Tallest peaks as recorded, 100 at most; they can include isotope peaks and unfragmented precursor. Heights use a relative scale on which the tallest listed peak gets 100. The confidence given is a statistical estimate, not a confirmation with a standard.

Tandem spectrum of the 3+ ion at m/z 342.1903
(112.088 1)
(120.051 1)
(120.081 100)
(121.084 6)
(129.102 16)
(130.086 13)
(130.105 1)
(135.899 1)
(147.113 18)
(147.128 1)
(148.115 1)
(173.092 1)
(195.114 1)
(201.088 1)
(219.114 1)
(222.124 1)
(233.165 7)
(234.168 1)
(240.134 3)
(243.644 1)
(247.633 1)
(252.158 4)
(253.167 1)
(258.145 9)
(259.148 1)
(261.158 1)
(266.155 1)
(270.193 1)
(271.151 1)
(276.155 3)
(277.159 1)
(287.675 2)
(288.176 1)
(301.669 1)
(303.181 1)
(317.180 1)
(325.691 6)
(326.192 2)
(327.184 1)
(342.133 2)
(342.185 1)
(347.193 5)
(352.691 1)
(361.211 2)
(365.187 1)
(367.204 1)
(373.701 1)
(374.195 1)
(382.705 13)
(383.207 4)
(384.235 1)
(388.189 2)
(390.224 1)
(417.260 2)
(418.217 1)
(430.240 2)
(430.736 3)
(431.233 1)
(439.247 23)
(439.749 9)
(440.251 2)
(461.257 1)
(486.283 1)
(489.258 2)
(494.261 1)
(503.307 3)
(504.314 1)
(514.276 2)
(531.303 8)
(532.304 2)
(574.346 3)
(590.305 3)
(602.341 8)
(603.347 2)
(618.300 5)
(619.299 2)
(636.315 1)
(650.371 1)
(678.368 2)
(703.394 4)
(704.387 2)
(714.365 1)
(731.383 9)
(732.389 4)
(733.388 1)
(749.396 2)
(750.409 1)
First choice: FIRNFAEK (secure)
Elemental formula: C48H73N13O12
Precursor mass error: -1.1 ppm
Explained intensity: 75%
Bond coverage: 7 of 7
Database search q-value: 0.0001
Source protein: ATP synthase F(0) complex subunit g, mitochondrial (Atp5mg, Q9CPQ8)
Protein positions: 4-11
Protein's organism: Mus musculus
Precursor neutral mass: 1023.549 Da
Order not fixed by the main ion series: none
Fragment assignments: Imm-R-NH3 at 112.088; Imm-F at 120.081; Imm-F isotope at 121.084; y1-H2O at 129.102; y1-NH3 at 130.086; y1-H2O isotope at 130.105; y1 at 147.113; y1 isotope at 148.115; internal AE-CO at 173.092; internal AE at 201.088; internal FA at 219.114; a2 at 233.165; a2 isotope at 234.168; y4++ at 247.633; y2-H2O at 258.145; y2-H2O isotope at 259.148; b2 at 261.158; b4++ at 266.155; internal IR at 270.193; internal RN at 271.151; y2 at 276.155; y2 isotope at 277.159; y3 at 347.193; y6-H2O++ at 373.701; y6-NH3++ at 374.195; y6++ at 382.705; y6++ isotope at 383.207; internal IRN at 384.235; b3 at 417.260; internal RNF at 418.217; y7-H2O++ at 430.240; y7-NH3++ at 430.736; y7++ at 439.247; y7++ isotope at 439.749; y7++ 2nd isotope at 440.251; internal RNFA at 489.258; y4 at 494.261; a4 at 503.307; a4 isotope at 504.314; b4-NH3 at 514.276; b4 at 531.303; b4 isotope at 532.304; b5 at 678.368

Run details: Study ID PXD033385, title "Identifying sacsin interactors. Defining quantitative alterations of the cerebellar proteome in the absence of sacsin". The study covers Homo sapiens and Mus musculus. Experimental condition: strain: C57BL/6; material: cerebellum; genotype: Sacs knockout; extract: whole tissue lysate (8 M urea); method: Orbitrap Exploris 480. Digest: trypsin. Tandem mass spectra were obtained by HCD.